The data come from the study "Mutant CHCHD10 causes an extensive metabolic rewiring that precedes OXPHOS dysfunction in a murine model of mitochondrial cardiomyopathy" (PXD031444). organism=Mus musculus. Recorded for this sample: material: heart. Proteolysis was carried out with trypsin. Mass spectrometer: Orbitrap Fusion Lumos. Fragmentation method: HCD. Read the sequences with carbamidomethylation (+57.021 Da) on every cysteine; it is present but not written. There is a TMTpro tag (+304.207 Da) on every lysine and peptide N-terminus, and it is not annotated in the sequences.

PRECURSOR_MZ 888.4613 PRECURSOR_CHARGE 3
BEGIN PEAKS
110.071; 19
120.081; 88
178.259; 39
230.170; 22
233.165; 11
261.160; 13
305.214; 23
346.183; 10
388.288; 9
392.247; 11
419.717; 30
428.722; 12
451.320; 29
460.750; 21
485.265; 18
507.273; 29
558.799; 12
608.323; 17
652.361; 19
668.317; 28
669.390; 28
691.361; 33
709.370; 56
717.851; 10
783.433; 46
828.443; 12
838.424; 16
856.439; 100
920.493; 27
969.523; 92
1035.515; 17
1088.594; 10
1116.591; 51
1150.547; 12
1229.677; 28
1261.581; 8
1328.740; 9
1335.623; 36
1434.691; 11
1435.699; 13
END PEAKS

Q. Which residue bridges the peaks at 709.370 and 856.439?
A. Spacing 147.069 -> phenylalanine (F), residue mass 147.068.

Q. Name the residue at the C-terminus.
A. Lysine [K].

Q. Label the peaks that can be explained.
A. b(5) (856.439) | b(6) (969.523) | Imm-F (120.081) | b(4) (709.370) | b(7) (1116.591) | y(3) (783.433) | y(8) (1335.623) | b(4)-H2O (691.361) | b(2) (507.273) | y(1) (451.320) | y(2) (669.390) | y(8)++ (668.317) | b(8) (1229.677) | y(4) (920.493) | cleaved tag (305.214) | y(4)++ (460.750) | Imm-H (110.071) | y(2)-NH3 (652.361) | b(3) (608.323) | y(5) (1035.515) | b(5)-H2O (838.424) | y(9) isotope (1435.699) | int FL (261.160) | y(6) (1150.547) | a(5) (828.443) | y(9) (1434.691) | b(1) (392.247) | int FL-CO (233.165) | y(9)++ (717.851) | a(7) (1088.594) | b(9) (1328.740) | y(7)-NH3 (1261.581)

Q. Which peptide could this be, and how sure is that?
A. SDTTFLFLVGQDDHNW(+31.99)K
Reliability: very likely
Competing matches: -

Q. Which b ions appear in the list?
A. b1, b2, b3, b4, b5, b6, b7, b8 and b9.